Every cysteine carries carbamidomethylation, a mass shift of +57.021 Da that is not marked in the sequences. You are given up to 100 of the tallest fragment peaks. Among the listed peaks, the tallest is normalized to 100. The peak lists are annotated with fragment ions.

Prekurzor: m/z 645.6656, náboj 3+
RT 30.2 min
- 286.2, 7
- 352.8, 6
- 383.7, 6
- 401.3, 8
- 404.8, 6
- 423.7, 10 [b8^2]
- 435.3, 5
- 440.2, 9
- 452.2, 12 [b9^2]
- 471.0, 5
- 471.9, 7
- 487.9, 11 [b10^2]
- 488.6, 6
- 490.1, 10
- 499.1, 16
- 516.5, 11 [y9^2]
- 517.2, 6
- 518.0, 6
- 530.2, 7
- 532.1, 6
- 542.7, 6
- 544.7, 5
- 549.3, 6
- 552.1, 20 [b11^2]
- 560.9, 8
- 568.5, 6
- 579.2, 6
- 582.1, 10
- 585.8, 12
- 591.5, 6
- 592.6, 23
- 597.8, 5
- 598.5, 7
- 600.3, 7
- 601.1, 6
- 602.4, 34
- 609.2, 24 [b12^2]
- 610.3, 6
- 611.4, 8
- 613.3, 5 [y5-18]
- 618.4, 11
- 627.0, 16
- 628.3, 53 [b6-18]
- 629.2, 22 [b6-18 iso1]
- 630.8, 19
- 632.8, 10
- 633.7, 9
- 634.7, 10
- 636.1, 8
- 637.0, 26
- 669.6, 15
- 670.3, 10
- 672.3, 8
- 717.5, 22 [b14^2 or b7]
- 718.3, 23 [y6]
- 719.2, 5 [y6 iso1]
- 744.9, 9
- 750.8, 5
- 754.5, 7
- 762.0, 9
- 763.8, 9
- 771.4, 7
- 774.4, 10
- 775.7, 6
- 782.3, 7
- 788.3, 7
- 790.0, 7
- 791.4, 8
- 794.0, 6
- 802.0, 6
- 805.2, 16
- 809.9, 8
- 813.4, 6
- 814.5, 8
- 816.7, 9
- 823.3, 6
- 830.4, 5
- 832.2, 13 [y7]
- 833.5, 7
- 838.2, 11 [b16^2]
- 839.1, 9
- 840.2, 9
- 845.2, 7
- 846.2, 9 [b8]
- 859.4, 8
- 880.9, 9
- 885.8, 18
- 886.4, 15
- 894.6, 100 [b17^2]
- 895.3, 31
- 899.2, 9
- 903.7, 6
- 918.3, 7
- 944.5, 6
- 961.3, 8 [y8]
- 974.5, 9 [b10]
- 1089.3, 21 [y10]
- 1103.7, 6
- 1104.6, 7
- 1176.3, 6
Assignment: KFEAAVAEGAENSEELLK, 0.99
PTMs: none
Error: +6.0 ppm
Explained intensity: 35%
Bond coverage: 7 of 17
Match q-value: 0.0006
From protein: Small ribosomal subunit protein bS20 (rpsT, A0A2T5IRE7)
Position in protein: 34-51
Protein's organism: Trichococcus patagoniensis
Observed mass: 1933.975 Da
Order taken from the database: K1-E8, S13-L16

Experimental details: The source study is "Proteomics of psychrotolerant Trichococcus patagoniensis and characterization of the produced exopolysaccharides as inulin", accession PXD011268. Organism: Trichococcus patagoniensis. Recorded for this sample: strain: DSM 18806T; material: cells; treatment: growth at 0 °C; extract: French press lysate, in-gel tryptic digest; fraction: gel slice d. Protease for the digest: trypsin. Mass spectrometer: LTQ Orbitrap. Fragmentation method: CID. Fragment tolerance: 0.5 m/z.